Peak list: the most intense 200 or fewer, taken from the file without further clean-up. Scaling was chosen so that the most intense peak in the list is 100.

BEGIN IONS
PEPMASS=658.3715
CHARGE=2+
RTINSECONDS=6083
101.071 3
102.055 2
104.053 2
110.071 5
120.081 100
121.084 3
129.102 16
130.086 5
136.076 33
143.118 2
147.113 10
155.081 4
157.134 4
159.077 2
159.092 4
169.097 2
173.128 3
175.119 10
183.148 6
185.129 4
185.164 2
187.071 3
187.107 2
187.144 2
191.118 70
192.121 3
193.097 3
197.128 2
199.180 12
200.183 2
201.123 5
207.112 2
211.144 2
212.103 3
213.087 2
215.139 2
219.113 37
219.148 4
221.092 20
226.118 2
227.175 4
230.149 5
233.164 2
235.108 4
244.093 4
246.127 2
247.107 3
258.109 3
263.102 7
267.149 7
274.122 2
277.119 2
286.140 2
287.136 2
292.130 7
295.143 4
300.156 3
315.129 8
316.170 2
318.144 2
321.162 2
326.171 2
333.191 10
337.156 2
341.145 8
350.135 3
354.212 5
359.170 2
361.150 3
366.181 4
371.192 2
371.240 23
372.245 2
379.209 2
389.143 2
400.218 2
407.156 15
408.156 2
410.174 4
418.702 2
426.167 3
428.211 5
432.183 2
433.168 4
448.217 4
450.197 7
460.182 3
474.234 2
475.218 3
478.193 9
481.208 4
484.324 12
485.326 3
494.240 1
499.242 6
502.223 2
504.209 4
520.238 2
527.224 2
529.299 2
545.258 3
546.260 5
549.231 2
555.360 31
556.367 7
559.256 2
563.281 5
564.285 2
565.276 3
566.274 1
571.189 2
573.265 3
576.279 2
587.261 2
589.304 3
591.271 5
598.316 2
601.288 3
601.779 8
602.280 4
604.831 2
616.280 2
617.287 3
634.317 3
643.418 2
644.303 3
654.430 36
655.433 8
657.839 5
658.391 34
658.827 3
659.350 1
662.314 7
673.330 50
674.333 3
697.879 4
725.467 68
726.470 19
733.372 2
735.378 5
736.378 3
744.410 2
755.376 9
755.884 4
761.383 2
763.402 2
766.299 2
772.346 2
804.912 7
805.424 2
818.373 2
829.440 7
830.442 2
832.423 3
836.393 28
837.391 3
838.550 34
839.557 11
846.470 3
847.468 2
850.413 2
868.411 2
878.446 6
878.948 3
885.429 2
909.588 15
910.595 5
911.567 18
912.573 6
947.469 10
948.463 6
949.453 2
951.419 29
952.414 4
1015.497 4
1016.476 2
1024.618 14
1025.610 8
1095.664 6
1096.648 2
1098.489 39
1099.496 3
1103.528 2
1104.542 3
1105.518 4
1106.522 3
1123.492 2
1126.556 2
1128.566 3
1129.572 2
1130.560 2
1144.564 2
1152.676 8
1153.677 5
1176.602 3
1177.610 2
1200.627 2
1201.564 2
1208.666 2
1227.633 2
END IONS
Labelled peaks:
- 175.119: y1 +R
- 371.240: y3 +PV
- 484.324: y4 +I
- 555.360: y5 +A
- 654.430: y6 +V
- 725.467: y7 +A
- 838.550: y8 +L
- 909.588: y9 +A
- 1024.618: y10 +D
- 1152.676: y12 +GA
- 221.092: b2 +YG
- 292.130: b3 +A
- 407.156: b4 +D
- 478.193: b5 +A
- 591.271: b6 +L
- 662.314: b7 +A
- 761.383: b8 +V
- 832.423: b9 +A
- 354.212: y3-NH3
- 274.122: b3-H2O
- 389.143: b4-H2O
- 460.182: b5-H2O
- 573.265: b6-H2O
- 644.303: b7-H2O
- 193.097: a2
- 450.197: a5
- 563.281: a6
- 634.317: a7
- 244.093: internal GAD
- 258.109: internal ADA
- 300.156: internal DAL
- 315.129: internal GADA
- 371.192: internal ADAL
- 136.076: immonium Y
- 372.245: y3 M+1
- 408.156: b4 M+1
- 485.326: y4 M+1
- 556.367: y5 M+1
- 564.285: a6 M+1
- 655.433: y6 M+1
- 726.470: y7 M+1
- 839.557: y8 M+1
- 910.595: y9 M+1
- 1153.677: y12 M+1
Peptide: YGADALAVAIPVR 99%
Modifications: none
Molecular formula: C60H98N16O17
Mass error: -0.9 ppm
Share of listed intensity explained: 34%
Bond coverage: 11 of 12
Residues the ladder does not order: P11-V12
Another precursor seems to contribute: AFFDYPQDWK, charge 2, m/z 658.80; its peaks: y1 147.113, b2 219.113, y2 333.191, b3 366.181, y3 448.217, b4 481.208, y4 576.279, y5 673.330, y6 836.393, y7 951.419, y8 1098.489

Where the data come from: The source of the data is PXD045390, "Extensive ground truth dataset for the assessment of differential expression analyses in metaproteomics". Proteolytic enzyme: trypsin. How were the spectra acquired? On Orbitrap Exploris 480, using HCD.